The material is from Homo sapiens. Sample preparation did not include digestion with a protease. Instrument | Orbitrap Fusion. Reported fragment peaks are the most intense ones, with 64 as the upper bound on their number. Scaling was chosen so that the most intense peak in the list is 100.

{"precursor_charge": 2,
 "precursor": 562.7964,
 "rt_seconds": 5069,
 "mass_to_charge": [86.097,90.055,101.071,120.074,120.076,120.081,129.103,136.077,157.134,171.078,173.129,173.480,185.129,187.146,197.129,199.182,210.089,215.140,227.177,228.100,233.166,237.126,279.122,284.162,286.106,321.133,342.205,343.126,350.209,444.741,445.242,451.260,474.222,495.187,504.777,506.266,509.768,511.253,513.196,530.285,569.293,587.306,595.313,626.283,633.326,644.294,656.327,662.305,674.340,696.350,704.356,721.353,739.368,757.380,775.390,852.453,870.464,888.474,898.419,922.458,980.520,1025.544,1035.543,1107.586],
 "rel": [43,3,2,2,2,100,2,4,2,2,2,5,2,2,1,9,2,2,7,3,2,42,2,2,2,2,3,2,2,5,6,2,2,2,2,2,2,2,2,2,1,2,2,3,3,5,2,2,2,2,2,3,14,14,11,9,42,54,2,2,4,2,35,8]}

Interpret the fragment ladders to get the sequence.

For precursor m/z 562.7964 and charge 2+: neutral mass 1123.578 Da.

y series, C-terminal end first, starting from the mass of water plus a proton (19.018):
y1 90.055: +71.037 = A
y2 237.126: +147.071 = F
y3 350.209: +113.083 = L/I
y4 451.260: +101.051 = T
y6 595.313: +144.053 = maybe G + S; order not shown
y ion 898.419: +303.106 = a gap of unknown composition
Difference between MH+ and the last y ion: 226.17 = a gap consistent with L/I + L/I

Start at 1.007 (a proton) and follow the b series from the N-terminus:
b2 227.177: +226.170 = a gap consistent with L/I + L/I
b3 342.205: +115.028 = D
b5 530.285: +188.080 = maybe G + M, or S + T; order not shown
b6 587.306: +57.021 = G
b7 674.340: +87.034 = S
b8 775.390: +101.050 = T
b9 888.474: +113.084 = L/I
b10 1035.543: +147.069 = F
Interval from the last b ion to the full peptide (MH+ less H2O): 71.03 = A

Partial sequence: {226.170}D{188.080}GSTLFA. L stands for leucine or isoleucine, which have the same mass.

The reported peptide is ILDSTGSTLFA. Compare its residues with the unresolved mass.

226.170 = IL (calculated 226.168)
188.080 = ST (calculated 188.080)
Peptide mass: 1123.576 Da (calculated).

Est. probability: 99%
Matched peaks: y1 at 90.06; y2 at 237.13; y3 at 350.21; y4 at 451.26; y6 at 595.31; y9 at 898.42; b2 at 227.18; b3 at 342.21; b5 at 530.29; b6 at 587.31; b7 at 674.34; b8 at 775.39; b9 at 888.47; b10 at 1035.54; b6-H2O at 569.29; b7-H2O at 656.33; b8-H2O at 757.38; b9-H2O at 870.46; a2 at 199.18; TL-CO internal at 187.15; TL-H2O internal at 197.13; TL internal at 215.14; Imm-L/I at 86.10; Imm-F at 120.08